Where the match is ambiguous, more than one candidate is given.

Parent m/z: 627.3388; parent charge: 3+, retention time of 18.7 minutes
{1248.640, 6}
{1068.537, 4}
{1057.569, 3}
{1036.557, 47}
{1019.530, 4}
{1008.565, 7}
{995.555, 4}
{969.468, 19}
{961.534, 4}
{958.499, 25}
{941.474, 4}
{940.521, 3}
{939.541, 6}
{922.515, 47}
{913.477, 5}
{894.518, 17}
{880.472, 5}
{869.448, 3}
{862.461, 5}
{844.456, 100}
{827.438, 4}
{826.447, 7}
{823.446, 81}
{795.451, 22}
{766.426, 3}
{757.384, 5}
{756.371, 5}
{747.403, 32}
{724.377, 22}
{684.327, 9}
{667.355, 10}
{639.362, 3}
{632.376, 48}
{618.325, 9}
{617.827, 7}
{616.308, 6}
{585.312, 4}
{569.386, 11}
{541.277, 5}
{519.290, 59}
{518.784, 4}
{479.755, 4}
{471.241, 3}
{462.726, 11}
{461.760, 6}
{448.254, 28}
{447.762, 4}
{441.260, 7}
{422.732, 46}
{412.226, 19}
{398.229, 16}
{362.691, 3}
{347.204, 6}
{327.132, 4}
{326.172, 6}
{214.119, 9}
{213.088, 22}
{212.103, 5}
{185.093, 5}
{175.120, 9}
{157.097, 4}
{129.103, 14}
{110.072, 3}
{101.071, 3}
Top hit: GVQRPEGVVNPDIATTAR
Confidence: 99%
Elemental formula: C79H134N26O27
Calculated monoisotopic mass: 1878.9912 Da
Error: +1.8 ppm
Bonds covered: 13 of 17
Observed mass: 1878.995 Da
Peak assignments:
101.071: imm Q
129.103: a_2
157.097: b_2
175.120: y_1
185.093: int PD-CO
212.103: int NP
213.088: int PD
214.119: int VN
326.172: int PDI
327.132: int NPD
347.204: y_3
362.691: b_7++
412.226: b_8++
422.732: y_8++
441.260: b_4
448.254: y_4
461.760: b_9++
471.241: y_9-NH3++
479.755: y_9++
518.784: b_10++
519.290: y_5
616.308: b_12-NH3++
632.376: y_6
639.362: a_6
667.355: b_6
724.377: b_7
747.403: y_7
795.451: a_8
823.446: b_8
826.447: y_8-H2O
844.456: y_8
862.461: y_16++
894.518: a_9
922.515: b_9
941.474: y_9-NH3
958.499: y_9
1008.565: a_10
1019.530: b_10-NH3
1036.557: b_10
1057.569: y_10
1248.640: b_12

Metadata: Organisms in this study: Nitratidesulfovibrio vulgaris str. Hildenborough and Methanococcus maripaludis S2. Sample conditions: material: whole cells; medium: CCMA medium, anaerobic, 37 °C; time: stationary phase. Proteins were proteolysed with trypsin. Instrument: Orbitrap Exploris 480 (fragmentation by HCD).